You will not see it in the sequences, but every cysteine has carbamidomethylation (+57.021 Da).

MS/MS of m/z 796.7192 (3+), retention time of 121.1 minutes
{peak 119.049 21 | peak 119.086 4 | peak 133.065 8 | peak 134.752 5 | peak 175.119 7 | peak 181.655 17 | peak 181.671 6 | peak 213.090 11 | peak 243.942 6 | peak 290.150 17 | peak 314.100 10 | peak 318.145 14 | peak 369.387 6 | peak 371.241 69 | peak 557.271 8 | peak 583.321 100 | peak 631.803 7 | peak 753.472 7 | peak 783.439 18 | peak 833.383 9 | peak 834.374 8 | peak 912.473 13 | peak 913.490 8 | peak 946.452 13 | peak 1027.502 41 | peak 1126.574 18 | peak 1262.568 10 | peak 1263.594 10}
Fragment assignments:
  175.119 y1 +R
  371.241 y3 +PV
  583.321 y5 +PD
  783.439 y7 +SI
  912.473 y8 +E
  1027.502 y9 +D
  1126.574 y10 +V
  318.145 b2 +W(+31.99)V
  946.452 b8
  1262.568 b11 +MNA
  557.271 b5-18
  290.150 a2
Rank 1: W(+31.99)VASVEELMNAVDESIPDPVR, probable
PTMs: dioxidation on W1; Calculated monoisotopic mass: 2387.1315 Da; Mass error: +1.8 ppm; Matched intensity: 69%; Protein match: Elongation factor Tu (tuf, P9WNN1)

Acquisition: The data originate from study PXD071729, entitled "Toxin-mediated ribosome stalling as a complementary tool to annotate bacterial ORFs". The sample derives from Mycobacterium tuberculosis H37Rv. The digesting enzyme was trypsin. Data were collected on Orbitrap Eclipse.